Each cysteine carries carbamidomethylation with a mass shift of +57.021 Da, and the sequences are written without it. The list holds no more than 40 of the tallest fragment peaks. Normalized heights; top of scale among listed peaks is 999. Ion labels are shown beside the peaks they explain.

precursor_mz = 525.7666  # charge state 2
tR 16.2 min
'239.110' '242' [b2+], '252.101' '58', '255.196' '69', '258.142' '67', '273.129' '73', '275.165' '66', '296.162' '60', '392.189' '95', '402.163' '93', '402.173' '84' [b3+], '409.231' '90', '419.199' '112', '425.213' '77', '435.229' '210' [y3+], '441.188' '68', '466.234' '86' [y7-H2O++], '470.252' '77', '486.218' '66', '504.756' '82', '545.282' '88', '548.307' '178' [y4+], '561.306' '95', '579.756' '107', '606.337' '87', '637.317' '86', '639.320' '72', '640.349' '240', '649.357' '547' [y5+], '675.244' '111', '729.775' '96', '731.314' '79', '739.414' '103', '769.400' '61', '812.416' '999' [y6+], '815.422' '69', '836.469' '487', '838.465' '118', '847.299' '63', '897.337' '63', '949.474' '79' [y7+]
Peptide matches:
* THYTIYPR (95%)
Modifications: none
Formula: C49H71N13O13
Calculated monoisotopic mass: 1049.5294 Da
Mass error: -10.3 ppm
Explained intensity: 43%
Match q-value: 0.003
Termini: one end was not made by the enzyme
Residues whose order the peaks leave open: Y6-R8

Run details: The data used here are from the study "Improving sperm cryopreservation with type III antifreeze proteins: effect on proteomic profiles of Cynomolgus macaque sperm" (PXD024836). Sample details: organism: Macaca fascicularis; material: sperm. Digested with trypsin. Instrument | timsTOF Pro.